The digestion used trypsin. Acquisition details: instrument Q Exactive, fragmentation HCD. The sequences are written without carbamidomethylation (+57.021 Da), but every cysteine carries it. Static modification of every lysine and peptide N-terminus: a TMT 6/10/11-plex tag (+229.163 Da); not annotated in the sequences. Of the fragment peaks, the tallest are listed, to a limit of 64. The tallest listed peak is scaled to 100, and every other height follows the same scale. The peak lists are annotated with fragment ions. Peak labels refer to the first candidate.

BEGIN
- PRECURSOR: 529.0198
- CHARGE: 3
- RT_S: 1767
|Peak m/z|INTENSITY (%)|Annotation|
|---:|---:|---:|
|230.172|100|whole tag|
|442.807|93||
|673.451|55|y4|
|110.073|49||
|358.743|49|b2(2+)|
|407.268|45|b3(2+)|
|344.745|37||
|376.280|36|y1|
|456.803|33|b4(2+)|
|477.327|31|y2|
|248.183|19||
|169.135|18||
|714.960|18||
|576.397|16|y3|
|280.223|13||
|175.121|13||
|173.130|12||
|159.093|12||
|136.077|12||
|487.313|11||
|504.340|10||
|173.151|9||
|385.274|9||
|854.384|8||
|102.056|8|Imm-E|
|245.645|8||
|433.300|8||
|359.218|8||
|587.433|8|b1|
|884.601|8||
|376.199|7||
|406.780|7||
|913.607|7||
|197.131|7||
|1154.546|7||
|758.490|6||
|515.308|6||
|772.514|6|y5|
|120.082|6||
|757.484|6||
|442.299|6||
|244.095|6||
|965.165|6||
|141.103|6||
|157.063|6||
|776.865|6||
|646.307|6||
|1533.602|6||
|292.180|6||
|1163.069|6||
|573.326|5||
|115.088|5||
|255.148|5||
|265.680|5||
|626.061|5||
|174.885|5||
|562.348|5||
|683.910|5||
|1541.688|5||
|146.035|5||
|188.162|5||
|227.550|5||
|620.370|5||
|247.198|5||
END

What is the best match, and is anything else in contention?
KEPVPVTK (0.99)

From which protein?
Titin (Ttn, A2ASS6, Mus musculus), residues 12559 to 12566.

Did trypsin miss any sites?
Missed after K1; count 1.

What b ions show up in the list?
b1, b2, b3 and b4.